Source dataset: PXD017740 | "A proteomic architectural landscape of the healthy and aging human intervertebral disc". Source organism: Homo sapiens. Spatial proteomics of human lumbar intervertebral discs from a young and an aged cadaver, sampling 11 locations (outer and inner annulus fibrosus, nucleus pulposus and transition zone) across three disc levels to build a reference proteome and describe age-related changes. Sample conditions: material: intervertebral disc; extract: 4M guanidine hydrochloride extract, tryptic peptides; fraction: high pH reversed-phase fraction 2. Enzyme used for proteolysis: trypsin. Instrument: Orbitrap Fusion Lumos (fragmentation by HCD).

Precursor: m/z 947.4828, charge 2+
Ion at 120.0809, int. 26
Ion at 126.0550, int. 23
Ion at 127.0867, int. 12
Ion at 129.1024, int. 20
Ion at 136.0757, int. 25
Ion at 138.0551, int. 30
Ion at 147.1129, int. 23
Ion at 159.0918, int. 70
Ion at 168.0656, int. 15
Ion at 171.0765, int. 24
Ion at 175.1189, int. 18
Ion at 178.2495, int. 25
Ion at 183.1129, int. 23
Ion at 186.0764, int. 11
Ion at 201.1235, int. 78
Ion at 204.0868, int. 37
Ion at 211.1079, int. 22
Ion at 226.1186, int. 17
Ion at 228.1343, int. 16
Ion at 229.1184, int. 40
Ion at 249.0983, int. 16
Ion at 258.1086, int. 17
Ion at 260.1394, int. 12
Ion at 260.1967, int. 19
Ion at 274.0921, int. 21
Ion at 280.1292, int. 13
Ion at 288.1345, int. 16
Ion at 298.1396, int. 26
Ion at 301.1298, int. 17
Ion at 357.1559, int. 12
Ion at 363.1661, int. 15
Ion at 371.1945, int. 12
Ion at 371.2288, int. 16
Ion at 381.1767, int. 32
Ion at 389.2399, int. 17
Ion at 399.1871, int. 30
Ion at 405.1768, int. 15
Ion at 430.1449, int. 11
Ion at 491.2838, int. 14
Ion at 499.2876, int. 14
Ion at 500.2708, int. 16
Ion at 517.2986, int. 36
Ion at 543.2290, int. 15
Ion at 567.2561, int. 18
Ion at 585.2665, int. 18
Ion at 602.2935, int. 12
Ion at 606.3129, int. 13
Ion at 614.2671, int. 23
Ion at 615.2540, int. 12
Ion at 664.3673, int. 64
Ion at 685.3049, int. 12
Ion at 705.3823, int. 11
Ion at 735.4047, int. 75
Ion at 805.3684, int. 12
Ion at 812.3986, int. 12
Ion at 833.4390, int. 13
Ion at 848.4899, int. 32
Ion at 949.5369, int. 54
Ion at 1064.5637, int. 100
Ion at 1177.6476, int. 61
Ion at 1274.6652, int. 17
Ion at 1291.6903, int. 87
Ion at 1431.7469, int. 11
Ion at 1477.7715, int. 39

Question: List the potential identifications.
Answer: EVSTWNLDTLAFQELK (99%)

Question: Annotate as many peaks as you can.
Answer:
- imm F, 120.0809
- y1-H2O, 129.1024
- y1, 147.1129
- imm W, 159.0918
- a2, 201.1235
- b2-H2O, 211.1079
- int. NL, 228.1343
- b2, 229.1184
- int. QE, 258.1086
- int. TW-CO, 260.1394
- y2, 260.1967
- int. TW, 288.1345
- b3-H2O, 298.1396
- int. WN, 301.1298
- int. QEL, 371.1945
- y3-H2O, 371.2288
- y3, 389.2399
- b4-H2O, 399.1871
- int. FQE, 405.1768
- y4-H2O, 499.2876
- y4-NH3, 500.2708
- y4, 517.2986
- b5-H2O, 585.2665
- y5, 664.3673
- y6, 735.4047
- b7-H2O, 812.3986
- y7, 848.4899
- y8, 949.5369
- y9, 1064.5637
- y10, 1177.6476
- y11-NH3, 1274.6652
- y11, 1291.6903
- y12, 1477.7715

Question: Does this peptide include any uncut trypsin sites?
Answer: Count: 0.